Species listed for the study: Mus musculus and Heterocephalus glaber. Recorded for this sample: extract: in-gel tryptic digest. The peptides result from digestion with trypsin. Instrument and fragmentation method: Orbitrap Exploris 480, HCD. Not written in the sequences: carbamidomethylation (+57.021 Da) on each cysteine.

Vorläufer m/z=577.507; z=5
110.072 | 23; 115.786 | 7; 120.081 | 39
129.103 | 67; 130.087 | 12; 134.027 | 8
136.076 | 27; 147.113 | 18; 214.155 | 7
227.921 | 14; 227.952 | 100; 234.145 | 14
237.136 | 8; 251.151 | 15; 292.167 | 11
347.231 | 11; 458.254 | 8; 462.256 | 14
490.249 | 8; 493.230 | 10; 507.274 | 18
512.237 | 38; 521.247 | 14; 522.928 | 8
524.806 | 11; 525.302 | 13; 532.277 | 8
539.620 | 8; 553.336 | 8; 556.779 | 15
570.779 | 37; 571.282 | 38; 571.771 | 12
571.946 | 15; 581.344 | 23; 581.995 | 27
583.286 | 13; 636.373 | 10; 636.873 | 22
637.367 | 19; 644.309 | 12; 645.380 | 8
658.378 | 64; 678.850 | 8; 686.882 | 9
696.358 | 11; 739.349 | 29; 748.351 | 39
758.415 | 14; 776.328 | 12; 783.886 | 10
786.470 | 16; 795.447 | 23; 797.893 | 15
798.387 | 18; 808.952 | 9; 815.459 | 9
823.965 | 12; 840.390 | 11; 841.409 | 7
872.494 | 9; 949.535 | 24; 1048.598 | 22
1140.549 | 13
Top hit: CGSKDN(deam)IKHVPGGGSVQIVYKPVDLSK
Match confidence: 90%
Other contenders: none in contention
Monoisotopic mass: 2882.4960 Da
Bond coverage: 16 of 26
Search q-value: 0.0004
Measured neutral mass: 2882.499 Da
Fragment assignments:
110.072,Imm-H
129.103,y1-H2O
130.087,y1-NH3
136.076,Imm-Y
147.113,y1
234.145,y2
237.136,HV internal
292.167,YK internal
347.231,y3
462.256,y4
512.237,b9-H2O²⁺
521.247,b9²⁺
524.806,y9²⁺
570.779,b10²⁺
571.282,b10²⁺ iso1
581.344,y10²⁺
581.995,y17³⁺
636.373,y11-H2O²⁺
636.873,y11-NH3²⁺
645.380,y11²⁺
658.378,y6
739.349,b15-H2O²⁺
748.351,b15²⁺
758.415,y14-NH3²⁺
776.328,b7
786.470,y7
795.447,y15²⁺
797.893,b16²⁺
798.387,b16²⁺ iso1
815.459,y16-NH3²⁺
823.965,y16²⁺
872.494,y17²⁺
949.535,y8
1048.598,y9
1140.549,b10